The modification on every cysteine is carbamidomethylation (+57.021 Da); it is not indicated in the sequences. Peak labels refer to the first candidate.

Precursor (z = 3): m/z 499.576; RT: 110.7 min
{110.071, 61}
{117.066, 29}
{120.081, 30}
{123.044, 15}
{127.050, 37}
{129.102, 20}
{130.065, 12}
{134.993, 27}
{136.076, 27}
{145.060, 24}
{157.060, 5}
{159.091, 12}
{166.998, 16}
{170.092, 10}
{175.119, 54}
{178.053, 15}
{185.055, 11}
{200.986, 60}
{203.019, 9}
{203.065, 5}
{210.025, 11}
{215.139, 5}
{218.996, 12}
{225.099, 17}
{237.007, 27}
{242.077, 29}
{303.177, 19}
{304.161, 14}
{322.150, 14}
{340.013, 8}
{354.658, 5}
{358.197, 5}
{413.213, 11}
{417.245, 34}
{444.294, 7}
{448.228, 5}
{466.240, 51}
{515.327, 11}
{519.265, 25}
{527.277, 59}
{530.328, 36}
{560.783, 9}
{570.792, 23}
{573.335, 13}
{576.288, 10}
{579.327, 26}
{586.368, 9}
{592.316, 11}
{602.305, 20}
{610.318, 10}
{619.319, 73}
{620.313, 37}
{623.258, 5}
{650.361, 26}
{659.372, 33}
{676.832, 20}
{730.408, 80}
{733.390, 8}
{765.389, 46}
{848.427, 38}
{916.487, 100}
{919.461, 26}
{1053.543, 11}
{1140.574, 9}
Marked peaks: 175.119 = y1 +R, 304.161 = y2 +E, 417.245 = y3 +L, 530.328 = y4 +L, 659.372 = y5 +E, 730.408 = y6 +A, 916.487 = y7 +W, 1053.543 = y8 +H, 527.277 = y8^2+, 1140.574 = y9 +S, 570.792 = y9^2+, 619.319 = y10^2+ +P, 413.213 = y10^3+, 676.832 = y11^2+ +D, 145.060 = b2 +GS, 610.318 = y10-18^2+, 127.050 = b2-18, 242.077 = b3-18, 117.066 = a2, 185.055 = internal SD-18, 203.065 = internal SD, 225.099 = internal SH, 322.150 = internal PSH, 110.071 = immonium H, 159.091 = immonium W
First choice: GSDPSHWAELLER, 0.99
Calculated monoisotopic mass: 1495.7056 Da | Explained intensity: 53% | Cleavages seen: 11 of 12 | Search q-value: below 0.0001 | Taxon: Pseudomonas aeruginosa | Measured neutral mass: 1495.706 Da
Likely interfering peptide: RGAYATLDALYGAR [z=3] - 303.177 = y3, 448.228 = b4, 466.240 = y4, 519.265 = b5, 579.327 = y5, 620.313 = b6, 650.361 = y6, 765.389 = y7, 848.427 = b8, 919.461 = b9

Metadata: This sample is of Pseudomonas aeruginosa PAO1 origin. Sample conditions: strain: PAO1; material: cell lysate; medium: iron-starvation medium. Proteolysis was carried out with trypsin. For these measurements the instrument was Q Exactive.